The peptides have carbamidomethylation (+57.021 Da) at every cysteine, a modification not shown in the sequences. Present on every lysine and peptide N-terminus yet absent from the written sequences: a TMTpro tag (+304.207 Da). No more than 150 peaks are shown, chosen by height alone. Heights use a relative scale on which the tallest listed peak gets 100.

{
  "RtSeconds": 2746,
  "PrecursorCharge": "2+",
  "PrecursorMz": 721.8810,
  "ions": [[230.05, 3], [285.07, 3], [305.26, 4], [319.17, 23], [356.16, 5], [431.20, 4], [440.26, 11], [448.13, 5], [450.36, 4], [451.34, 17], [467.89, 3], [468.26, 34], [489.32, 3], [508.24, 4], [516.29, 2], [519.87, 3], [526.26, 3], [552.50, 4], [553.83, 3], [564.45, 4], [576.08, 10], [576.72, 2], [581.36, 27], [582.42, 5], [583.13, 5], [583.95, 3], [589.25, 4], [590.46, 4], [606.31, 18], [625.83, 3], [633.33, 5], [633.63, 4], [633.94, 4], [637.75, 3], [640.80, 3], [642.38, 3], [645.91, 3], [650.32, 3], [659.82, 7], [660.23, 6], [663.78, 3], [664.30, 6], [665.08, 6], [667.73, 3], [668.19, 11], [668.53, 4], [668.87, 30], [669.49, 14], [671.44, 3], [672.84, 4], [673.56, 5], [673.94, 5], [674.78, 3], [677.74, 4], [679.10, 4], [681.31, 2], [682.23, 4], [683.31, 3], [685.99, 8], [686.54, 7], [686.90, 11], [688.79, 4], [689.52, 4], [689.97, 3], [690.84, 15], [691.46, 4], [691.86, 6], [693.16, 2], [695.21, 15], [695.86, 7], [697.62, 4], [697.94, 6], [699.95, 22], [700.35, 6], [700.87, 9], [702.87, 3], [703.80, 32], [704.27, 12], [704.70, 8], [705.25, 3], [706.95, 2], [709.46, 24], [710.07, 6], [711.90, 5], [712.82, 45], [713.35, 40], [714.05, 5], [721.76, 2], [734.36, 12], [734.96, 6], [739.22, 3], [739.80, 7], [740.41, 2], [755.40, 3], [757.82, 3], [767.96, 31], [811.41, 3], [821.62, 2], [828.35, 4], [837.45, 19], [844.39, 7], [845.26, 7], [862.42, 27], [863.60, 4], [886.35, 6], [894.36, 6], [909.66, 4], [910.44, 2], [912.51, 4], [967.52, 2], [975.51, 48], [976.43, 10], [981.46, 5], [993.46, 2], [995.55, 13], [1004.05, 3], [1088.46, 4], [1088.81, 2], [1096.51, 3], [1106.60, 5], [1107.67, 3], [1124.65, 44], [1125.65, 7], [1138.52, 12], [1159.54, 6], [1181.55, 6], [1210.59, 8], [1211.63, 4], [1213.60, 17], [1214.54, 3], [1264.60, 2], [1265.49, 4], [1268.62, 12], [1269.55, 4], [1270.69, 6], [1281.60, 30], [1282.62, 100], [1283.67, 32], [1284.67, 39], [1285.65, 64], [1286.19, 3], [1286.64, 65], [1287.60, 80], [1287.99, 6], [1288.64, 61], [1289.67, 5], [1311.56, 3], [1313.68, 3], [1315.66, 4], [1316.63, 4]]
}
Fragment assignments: 319.17 -> y3, 431.20 -> y4-NH3, 440.26 -> a1, 468.26 -> b1, 581.36 -> b2, 582.42 -> b2 isotope, 589.25 -> y6-NH3, 606.31 -> y6, 691.46 -> b3-H2O, 709.46 -> b3, 712.82 -> prec-H2O++, 734.36 -> y7, 837.45 -> b4, 844.39 -> y8-H2O, 862.42 -> y8, 863.60 -> y8 isotope, 975.51 -> y9, 976.43 -> y9 isotope, 995.55 -> b6, 1106.60 -> b7-H2O, 1124.65 -> b7, 1125.65 -> b7 isotope, 1181.55 -> b8, 1268.62 -> b9, 1269.55 -> b9 isotope
Interpretation: YLQQGTEGSR
Chance of being right: 99%
PTMs: only the fixed ones
Formula: C55[13C]7H100N16[15N]2O21
Precursor error: -0.8 ppm
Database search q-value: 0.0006
Protein's organism: Streptomyces formicae
Measured neutral mass: 1441.747 Da
Order not shown by the fragments: G5-T6

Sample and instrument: Sample species: Streptomyces formicae. Conditions of this sample: material: whole-cell biomass; medium: SFM agar; time: 5 days growth. Proteins were cut into peptides with trypsin. Acquired on Orbitrap Eclipse with CID. The fragment scans are low resolution (about ±0.5 m/z).